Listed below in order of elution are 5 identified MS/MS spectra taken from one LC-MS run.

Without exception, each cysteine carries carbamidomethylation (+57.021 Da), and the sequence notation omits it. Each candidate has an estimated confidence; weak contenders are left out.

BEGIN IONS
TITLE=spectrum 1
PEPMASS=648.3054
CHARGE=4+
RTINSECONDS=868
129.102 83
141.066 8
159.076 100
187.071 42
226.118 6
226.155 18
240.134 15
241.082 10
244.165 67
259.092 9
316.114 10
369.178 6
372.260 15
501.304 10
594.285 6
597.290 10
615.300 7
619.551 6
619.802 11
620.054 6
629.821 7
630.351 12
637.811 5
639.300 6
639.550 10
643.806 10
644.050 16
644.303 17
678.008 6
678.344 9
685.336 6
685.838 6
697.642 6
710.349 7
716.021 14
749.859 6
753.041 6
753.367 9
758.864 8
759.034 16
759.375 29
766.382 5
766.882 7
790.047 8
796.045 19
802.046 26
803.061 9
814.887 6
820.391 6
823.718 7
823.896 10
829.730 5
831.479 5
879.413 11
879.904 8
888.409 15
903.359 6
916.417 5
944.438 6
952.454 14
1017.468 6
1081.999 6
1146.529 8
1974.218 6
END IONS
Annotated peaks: 244.17: y2 +PK | 372.26: y3 +K | 501.30: y4 +E | 630.35: y5 +E | 759.38: y6 +E | 1017.47: y8 +EE | 1146.53: y9 +E | 637.81: y10^2 +K | 766.38: y12^2 +KE | 823.90: y13^2 +D | 888.41: y14^2 +E | 952.45: y15^2 +K | 678.01: y16^3 +K | 716.02: y17^3 +N | 759.03: y18^3 +E | 802.05: y19^3 +E | 619.55: y20^4 +A | 187.07: b2 +DA | 316.11: b3 +E | 944.44: b8 | 594.29: b10^2 +DK | 916.42: b15^2 | 129.10: y1-18 | 226.16: y2-18 | 814.89: y13-18^2 | 879.41: y14-18^2 | 879.90: y14-17^2 | 159.08: a2 | 643.81: p-18^4 | 644.05: p-17^4 | 241.08: internal EE-18 | 259.09: internal EE | 619.80: y20^4+i | 620.05: y20^4+2i | 644.30: p-17^4+i | 678.34: y16^3+i | 766.88: y12^2+i
Ranked matches:
1. DAEENKKEDKEKEEEEEEKPK, probability 0.99
Mods: none
Monoisotopic mass: 2589.1930 Da
Share of listed intensity explained: 76%
Protein: Caldesmon (CALD1, Q05682)
Organism: Homo sapiens

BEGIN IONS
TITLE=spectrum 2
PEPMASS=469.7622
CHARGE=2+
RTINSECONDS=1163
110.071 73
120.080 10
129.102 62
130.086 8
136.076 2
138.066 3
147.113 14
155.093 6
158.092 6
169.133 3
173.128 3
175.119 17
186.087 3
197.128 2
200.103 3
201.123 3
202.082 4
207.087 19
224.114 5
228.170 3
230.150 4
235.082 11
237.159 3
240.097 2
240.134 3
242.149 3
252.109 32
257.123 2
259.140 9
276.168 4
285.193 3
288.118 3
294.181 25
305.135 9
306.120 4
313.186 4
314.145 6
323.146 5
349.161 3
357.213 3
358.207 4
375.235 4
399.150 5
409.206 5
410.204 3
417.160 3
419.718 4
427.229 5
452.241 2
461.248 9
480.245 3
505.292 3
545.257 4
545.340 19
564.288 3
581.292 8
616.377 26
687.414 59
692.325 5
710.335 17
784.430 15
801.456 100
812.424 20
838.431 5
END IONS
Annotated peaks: 175.12: y1 +R | 276.17: y2 +T | 375.24: y3 +V | 545.34: y5 +GL | 616.38: y6 +A | 687.41: y7 +A | 801.46: y8 +N | 252.11: b2 +HN | 323.15: b3 +A | 564.29: b6 +AGL | 158.09: y1-17 | 259.14: y2-17 | 358.21: y3-17 | 784.43: y8-17 | 235.08: b2-17 | 305.14: b3-18 | 306.12: b3-17 | 224.11: a2 | 461.25: p-17^2 | 173.13: internal VT-28 | 186.09: internal NA | 200.10: internal AAG | 201.12: internal VT | 242.15: internal AGL | 257.12: internal NAA | 313.19: internal AAGL | 314.15: internal NAAG | 110.07: imm. H
Ranked matches:
1. HNAAGLVTR, probability 0.99
Mods: none
Monoisotopic mass: 937.5094 Da
Share of listed intensity explained: 61%
Protein: Tyrosine-protein kinase Tec (TEC, P42680)
Organism: Homo sapiens

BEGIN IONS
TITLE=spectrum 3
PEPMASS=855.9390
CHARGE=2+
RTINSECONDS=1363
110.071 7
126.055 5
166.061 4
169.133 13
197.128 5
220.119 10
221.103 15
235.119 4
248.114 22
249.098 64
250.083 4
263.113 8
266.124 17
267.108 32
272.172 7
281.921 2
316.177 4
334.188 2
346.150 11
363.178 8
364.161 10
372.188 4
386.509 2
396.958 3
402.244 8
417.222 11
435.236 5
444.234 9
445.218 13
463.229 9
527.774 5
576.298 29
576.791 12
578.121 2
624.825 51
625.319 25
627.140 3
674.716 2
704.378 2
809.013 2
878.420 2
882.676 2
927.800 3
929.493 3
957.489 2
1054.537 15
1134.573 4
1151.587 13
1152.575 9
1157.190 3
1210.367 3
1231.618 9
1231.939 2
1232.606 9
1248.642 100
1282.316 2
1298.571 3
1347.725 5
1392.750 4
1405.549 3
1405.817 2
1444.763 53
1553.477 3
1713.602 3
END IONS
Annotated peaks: 402.24: y3 +QVR | 957.49: y8 | 1054.54: y9 +P | 527.77: y9^2 | 1151.59: y10 +P | 576.30: y10^2 | 1248.64: y11 +P | 624.83: y11^2 | 1444.76: y13 +PV | 267.11: b2 +Q(+0.98)H | 364.16: b3 +P | 463.23: b4 +V | 1134.57: y10-17 | 1231.62: y11-17 | 249.10: b2-18 | 250.08: b2-17 | 346.15: b3-18 | 445.22: b4-18 | 435.24: a4 | 169.13: internal PV-28 | 197.13: internal PV | 235.12: internal HP | 334.19: internal HPV | 110.07: imm. H
Ranked matches:
1. Q(+0.98)HPVPPPAQNQNQVR, probability 0.98
Mods: deamidation on Q1
Monoisotopic mass: 1709.8598 Da
Share of listed intensity explained: 66%
Protein: Zyxin (ZYX, Q15942)
Organism: Homo sapiens

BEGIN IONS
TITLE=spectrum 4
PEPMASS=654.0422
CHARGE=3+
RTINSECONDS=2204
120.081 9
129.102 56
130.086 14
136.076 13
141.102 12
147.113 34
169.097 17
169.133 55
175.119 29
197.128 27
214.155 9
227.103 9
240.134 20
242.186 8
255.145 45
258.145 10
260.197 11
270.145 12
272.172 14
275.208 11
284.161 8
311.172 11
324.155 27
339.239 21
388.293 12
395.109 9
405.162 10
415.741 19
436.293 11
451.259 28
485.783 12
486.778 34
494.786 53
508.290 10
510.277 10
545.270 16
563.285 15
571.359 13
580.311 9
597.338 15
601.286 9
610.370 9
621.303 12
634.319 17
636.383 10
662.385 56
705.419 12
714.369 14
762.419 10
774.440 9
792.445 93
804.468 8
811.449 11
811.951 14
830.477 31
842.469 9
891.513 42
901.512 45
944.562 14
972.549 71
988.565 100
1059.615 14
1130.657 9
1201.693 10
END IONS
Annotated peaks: 147.11: y1 +K | 275.21: y2 +K | 388.29: y3 +L | 705.42: y6 +TSE | 792.45: y7 +S | 891.51: y8 +V | 988.57: y9 +P | 494.79: y9^2 | 1059.62: y10 +A | 811.45: y16^2 | 339.24: b3 +KPL | 436.29: b4 +P | 662.39: b6 +PE | 830.48: b8 +PA | 415.74: b8^2 | 901.51: b9 +A | 451.26: b9^2 | 972.55: b10 +A | 486.78: b10^2 | 129.10: y1-18 | 130.09: y1-17 | 774.44: y7-18 | 485.78: y9-18^2 | 141.10: internal PA-28 | 169.10: internal PA | 169.13: internal PV-28 | 197.13: internal PV | 227.10: internal PE | 240.13: internal PAA | 242.19: internal LK | 284.16: internal PVS | 311.17: internal PAAA | 324.16: internal PPE | 405.16: internal STSE | 563.29: internal PPEPAA | 601.29: internal PVSTSE | 811.95: y16^2+i
Ranked matches:
1. KPLPPEPAAAPVSTSELKK, probability 0.99
Mods: none
Monoisotopic mass: 1959.1041 Da
Share of listed intensity explained: 74%
Protein: Tyrosine-protein kinase BTK (BTK, Q06187)
Organism: Homo sapiens

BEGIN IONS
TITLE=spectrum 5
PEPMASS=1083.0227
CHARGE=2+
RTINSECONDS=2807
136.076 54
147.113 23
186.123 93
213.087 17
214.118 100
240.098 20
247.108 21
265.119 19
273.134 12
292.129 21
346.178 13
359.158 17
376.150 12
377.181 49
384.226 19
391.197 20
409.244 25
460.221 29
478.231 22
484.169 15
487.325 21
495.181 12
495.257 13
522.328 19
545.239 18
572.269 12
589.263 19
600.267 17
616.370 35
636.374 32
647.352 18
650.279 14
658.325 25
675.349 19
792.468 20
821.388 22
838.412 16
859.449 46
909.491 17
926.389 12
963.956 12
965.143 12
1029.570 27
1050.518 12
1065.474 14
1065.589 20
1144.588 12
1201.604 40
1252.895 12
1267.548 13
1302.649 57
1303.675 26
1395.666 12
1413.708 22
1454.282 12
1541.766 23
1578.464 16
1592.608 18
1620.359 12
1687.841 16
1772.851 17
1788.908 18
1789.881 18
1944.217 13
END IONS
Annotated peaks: 147.11: y1 +K | 487.33: y4 +QVI | 616.37: y5 +E | 859.45: y7 +NE | 1029.57: y9 +AV | 1144.59: y10 +D | 1201.60: y11 +G | 1302.65: y12 +T | 1687.84: y15 +EQQ | 214.12: b2 +NV | 377.18: b3 +Y | 478.23: b4 +T | 1413.71: y13-17 | 1541.77: y14-17 | 460.22: b4-18 | 589.26: b5-18 | 186.12: a2 | 247.11: internal YT-18 | 265.12: internal YT | 359.16: internal TEQ | 136.08: imm. Y
Ranked matches:
1. NVYTEQQTGDAVNEEQVIK, probability 0.99
Mods: none
Monoisotopic mass: 2164.0284 Da
Share of listed intensity explained: 51%
Protein: Fibrocystin-L (PKHD1L1, Q86WI1)
Organism: Homo sapiens

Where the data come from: The biological source of the sample is Homo sapiens. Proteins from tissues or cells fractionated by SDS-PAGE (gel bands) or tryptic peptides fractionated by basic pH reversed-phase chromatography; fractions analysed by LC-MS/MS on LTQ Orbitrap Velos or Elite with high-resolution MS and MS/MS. Sample conditions: clinical group: histologically normal; time: adult; material: platelets; extract: SDS-PAGE gel protein fractionation; method: gel fractionation, LTQ Orbitrap Elite; fraction: 08. Proteins were cut into peptides with trypsin. Spectra were acquired by HCD fragmentation.